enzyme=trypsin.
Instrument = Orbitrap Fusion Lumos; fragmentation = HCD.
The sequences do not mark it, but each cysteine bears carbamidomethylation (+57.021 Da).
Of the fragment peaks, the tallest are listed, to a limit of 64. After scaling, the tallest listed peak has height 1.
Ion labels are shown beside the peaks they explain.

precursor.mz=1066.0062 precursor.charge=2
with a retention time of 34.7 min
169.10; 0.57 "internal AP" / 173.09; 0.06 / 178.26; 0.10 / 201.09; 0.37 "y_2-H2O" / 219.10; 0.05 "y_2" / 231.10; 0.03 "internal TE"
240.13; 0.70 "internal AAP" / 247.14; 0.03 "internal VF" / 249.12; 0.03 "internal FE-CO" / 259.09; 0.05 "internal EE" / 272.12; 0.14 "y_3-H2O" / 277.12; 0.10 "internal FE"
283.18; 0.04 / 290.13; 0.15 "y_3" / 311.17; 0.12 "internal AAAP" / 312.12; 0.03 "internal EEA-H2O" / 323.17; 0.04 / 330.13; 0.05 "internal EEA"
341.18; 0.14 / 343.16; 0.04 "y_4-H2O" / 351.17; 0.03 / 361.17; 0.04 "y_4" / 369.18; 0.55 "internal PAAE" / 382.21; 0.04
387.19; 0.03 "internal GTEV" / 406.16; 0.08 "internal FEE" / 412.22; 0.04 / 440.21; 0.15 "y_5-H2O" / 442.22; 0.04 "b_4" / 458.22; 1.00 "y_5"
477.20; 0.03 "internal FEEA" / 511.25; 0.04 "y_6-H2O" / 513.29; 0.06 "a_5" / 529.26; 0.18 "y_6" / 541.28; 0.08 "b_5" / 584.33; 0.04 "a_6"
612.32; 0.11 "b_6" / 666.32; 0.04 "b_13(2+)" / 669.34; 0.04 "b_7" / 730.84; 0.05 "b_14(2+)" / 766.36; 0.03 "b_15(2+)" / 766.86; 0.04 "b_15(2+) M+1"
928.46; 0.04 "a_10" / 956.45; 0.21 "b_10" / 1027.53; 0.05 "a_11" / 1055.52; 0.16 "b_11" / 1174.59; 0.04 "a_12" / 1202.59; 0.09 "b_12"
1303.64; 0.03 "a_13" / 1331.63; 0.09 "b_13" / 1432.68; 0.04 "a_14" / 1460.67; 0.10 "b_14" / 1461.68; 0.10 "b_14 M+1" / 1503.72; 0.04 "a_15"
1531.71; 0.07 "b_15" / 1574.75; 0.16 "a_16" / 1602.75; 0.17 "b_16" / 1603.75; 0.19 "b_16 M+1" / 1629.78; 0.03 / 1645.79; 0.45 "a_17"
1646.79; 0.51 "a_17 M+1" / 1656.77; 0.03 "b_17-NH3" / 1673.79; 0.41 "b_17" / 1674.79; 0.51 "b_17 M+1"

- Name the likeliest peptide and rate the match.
  * GRNNVAGGTEVFEEAAAPAAEA (confident, 99%)

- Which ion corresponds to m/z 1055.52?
  The identity of the m/z 1055.52 peak is b_11: the first 11 residues (GRNNVAGGTEV), charge 1+.

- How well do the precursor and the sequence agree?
  Against the calculated m/z of 1066.0062, the error is 0.0 ppm.

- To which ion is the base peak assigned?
  For m/z 458.22, the assignment is y_5: the last 5 residues (PAAEA), charge 1+.